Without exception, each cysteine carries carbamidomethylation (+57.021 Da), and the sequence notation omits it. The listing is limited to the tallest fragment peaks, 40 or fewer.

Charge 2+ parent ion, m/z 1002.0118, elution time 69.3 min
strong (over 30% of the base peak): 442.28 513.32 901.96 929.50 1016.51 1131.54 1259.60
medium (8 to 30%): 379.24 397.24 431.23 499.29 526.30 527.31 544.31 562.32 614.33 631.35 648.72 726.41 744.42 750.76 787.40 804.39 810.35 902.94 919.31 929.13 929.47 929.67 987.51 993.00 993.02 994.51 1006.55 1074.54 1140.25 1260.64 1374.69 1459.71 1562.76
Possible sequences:
- SLPVFSIQDSPFGDAPLGR (near certain)
Mods: none; Molecular formula: C91H139N23O28; Precursor mass error: -3.5 ppm; Matched intensity: 73%; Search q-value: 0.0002
Explained peaks: b4-H2O (379.24) | b4 (397.24) | int(PVFS) (431.23) | y4 (442.28) | y5 (513.32) | b5-H2O (526.30) | b5 (544.31) | b6 (631.35) | b7-H2O (726.41) | b7 (744.42) | y17++ (901.96) | y9 (929.50) | b9 (987.51) | precursor-H2O++ (993.00) | y10 (1016.51) | b10 (1074.54) | y11 (1131.54) | y12 (1259.60) | y14 (1459.71)

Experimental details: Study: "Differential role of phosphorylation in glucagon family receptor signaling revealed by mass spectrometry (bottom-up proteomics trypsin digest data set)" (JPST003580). The sample analysed here came from Homo sapiens. Sample conditions: strain: FreeStyle 293-F; material: cells; treatment: biotinylated GCGR agonist; dose: 1 µM; time: 10 min. The digest was prepared with trypsin.